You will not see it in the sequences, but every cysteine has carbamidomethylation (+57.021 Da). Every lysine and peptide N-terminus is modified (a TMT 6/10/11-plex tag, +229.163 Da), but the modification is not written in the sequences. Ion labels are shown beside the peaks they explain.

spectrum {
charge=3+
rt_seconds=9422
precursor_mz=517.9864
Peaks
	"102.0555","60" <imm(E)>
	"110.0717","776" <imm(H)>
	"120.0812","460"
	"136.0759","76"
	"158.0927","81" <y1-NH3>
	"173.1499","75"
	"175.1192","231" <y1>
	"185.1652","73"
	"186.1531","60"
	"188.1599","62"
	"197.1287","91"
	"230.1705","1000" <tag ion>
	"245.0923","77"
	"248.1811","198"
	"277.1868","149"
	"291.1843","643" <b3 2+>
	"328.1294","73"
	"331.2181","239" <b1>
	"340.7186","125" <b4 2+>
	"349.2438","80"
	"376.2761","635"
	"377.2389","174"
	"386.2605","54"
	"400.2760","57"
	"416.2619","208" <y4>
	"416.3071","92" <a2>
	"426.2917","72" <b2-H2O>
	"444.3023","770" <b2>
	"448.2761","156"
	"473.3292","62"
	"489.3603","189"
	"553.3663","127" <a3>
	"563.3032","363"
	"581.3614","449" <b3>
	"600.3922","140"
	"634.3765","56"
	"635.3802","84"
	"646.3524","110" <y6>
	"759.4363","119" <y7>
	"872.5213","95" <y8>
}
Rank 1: TLHVILTEAGIR (confidence 0.99)
Matched intensity: 60%
Bonds covered: 8 of 11
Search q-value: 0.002
Observed mass: 1550.937 Da
Cleavage: one end was not made by the enzyme
Residues the ladder does not order: T7-E8, A9-I11

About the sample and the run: The sample under study is from Emiliania huxleyi. Proteins were proteolysed with trypsin. Peptides were fragmented with HCD and the spectra were recorded on Q Exactive HF.